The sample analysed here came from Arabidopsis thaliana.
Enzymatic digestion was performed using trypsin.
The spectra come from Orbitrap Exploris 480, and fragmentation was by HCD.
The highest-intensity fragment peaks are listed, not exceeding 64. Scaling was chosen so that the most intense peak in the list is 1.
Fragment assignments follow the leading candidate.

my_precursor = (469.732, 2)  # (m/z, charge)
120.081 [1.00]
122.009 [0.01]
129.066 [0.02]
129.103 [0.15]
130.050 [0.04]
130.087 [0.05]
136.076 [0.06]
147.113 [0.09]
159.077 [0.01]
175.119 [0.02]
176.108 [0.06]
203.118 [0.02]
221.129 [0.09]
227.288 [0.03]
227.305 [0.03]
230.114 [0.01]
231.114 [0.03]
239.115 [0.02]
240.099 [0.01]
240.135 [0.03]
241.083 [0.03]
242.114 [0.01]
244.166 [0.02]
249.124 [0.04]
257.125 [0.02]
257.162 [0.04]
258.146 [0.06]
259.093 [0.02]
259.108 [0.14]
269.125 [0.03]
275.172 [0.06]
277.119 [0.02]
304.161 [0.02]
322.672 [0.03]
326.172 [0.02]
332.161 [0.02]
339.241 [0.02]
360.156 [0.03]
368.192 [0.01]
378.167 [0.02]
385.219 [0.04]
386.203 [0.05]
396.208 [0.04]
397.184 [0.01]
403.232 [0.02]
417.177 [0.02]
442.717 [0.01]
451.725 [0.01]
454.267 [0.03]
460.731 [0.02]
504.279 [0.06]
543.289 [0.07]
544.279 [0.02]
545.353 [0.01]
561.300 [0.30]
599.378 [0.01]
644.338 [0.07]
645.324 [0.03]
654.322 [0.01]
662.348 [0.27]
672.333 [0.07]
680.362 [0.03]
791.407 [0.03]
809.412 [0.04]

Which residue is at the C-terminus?
Lysine, i.e. K.

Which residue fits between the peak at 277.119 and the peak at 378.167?
For a gap of 101.048, the match is threonine (T), with residue mass 101.048.

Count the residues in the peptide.
8 residues.

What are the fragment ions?
147.113,y1+ +K
275.172,y2+ +Q
403.232,y3+ +Q
504.279,y4+ +T
561.300,y5+ +G
662.348,y6+ +T
809.412,y7+ +F
130.050,b1+ +[Acetyl]-S
277.119,b2+ +F
378.167,b3+ +T
129.103,y1-H2O+
130.087,y1-NH3+
257.162,y2-H2O+
258.146,y2-NH3+
385.219,y3-H2O+
386.203,y3-NH3+
543.289,y5-H2O+
544.279,y5-NH3+
644.338,y6-H2O+
645.324,y6-NH3+
322.672,y6-H2O++
791.407,y7-H2O+
396.208,y7-H2O++
259.108,b2-H2O+
360.156,b3-H2O+
417.177,b4-H2O+
249.124,a2+
460.731,prec-H2O++
159.077,int. TG
230.114,int. TQ
257.125,int. QQ
120.081,imm(F)

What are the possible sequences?
[Acetyl]-SFTGTQQK
Estimated probability: 0.99

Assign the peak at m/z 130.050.
At m/z 130.050: b1+, corresponding to the first residue (S), charge 1+.

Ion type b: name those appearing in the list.
b1, b2 and b3.